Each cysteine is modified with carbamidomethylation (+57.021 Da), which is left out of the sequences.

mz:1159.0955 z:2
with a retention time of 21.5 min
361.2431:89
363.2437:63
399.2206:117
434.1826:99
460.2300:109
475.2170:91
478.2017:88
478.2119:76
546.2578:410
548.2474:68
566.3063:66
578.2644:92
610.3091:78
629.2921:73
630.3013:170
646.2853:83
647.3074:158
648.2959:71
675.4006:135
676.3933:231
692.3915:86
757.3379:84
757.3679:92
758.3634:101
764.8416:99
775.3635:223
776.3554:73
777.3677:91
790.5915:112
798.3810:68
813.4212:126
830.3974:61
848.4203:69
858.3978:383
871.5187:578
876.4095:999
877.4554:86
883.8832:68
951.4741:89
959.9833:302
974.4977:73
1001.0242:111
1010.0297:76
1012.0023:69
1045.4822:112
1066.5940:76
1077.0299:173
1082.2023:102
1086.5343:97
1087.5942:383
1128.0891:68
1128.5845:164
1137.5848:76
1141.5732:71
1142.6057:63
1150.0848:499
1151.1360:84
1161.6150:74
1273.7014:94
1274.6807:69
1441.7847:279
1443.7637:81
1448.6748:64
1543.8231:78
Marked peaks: 361.2431 y3; 675.4006 y7; 871.5187 y9; 1087.5942 y11; 1273.7014 y13; 1441.7847 y15; 959.9833 y19²⁺; 399.2206 b4; 546.2578 b5; 647.3074 b6; 775.3635 b7; 876.4095 b8; 951.4741 y19-NH3²⁺; 629.2921 b6-H2O; 858.3978 b8-H2O; 848.4203 a8; 1150.0848 precursor-H2O²⁺; 475.2170 DIVM(ox) internal
Shortlist:
#1 ADIVM(ox)TQTPASVSEPVGGTVTIK (strong)
Modifications: oxidation on M5
Elemental formula: C99H169N25O36S
Calculated monoisotopic mass: 2316.1883 Da
Precursor error: -5.1 ppm
Explained intensity: 54%
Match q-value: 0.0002
Measured neutral mass: 2316.176 Da
Order not shown by the fragments: A1-V4, P9-A10, S11-V12, S13-E14, P15-V16, G17-V20, T21-K23

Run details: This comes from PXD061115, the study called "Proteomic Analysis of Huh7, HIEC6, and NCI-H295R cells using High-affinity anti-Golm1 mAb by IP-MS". The sample was taken from Homo sapiens. Experimental condition: strain: HIEC-6; treatment: control IgG pull-down; extract: immunoprecipitation. Digestion protease: trypsin. The peptides were measured on Bruker Daltonics timsTOF series.